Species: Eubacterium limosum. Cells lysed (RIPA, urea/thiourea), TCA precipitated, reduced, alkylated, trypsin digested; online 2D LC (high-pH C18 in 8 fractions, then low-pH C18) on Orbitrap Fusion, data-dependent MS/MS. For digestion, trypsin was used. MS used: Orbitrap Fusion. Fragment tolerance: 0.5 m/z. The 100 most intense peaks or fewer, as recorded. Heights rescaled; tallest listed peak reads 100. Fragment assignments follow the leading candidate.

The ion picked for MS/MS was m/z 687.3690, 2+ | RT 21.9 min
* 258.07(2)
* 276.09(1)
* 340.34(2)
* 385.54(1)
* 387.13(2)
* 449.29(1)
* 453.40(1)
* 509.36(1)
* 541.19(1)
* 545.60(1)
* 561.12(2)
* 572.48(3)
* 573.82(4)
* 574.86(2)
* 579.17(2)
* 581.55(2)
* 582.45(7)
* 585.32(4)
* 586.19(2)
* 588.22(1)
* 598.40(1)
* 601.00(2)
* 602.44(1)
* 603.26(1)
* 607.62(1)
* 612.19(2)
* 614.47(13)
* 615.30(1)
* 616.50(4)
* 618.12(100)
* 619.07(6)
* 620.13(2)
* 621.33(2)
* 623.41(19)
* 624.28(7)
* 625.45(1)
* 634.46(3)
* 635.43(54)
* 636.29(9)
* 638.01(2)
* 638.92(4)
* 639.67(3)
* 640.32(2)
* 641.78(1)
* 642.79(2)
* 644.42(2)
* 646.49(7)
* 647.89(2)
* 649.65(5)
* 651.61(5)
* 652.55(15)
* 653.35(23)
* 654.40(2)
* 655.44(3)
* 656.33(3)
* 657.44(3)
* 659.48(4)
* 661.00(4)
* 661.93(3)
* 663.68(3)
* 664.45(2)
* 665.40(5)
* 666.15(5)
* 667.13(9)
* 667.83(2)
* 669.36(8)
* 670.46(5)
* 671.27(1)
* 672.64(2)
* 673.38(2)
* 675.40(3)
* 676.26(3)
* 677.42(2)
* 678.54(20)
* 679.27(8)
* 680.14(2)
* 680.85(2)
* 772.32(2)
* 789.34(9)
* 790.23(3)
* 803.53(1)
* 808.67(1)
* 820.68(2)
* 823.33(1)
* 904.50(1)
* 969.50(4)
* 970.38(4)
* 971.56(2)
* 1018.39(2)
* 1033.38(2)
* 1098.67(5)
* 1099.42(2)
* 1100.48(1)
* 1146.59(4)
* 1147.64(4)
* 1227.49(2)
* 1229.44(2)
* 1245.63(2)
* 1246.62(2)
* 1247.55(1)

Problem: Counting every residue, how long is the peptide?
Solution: It has 11 residues.

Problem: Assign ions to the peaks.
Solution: 676.26 [y5]; 789.34 [y6 +I]; 1033.38 [y8 +ED]; 1146.59 [y9 +L]; 573.82 [y9²⁺]; 1245.63 [y10 +V]; 623.41 [y10²⁺]; 585.32 [b5]; 969.50 [b8 +IRD]; 1098.67 [b9 +E]; 387.13 [y3-H2O]; 614.47 [b10²⁺ or y10-H2O²⁺]; 678.54 [precursor-H2O²⁺]; 679.27 [precursor-NH3²⁺]; 586.19 [b5 isotope]; 790.23 [y6 isotope]; 1246.62 [y10 isotope]

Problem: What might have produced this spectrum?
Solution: KVLEDIRDEEK [0.99]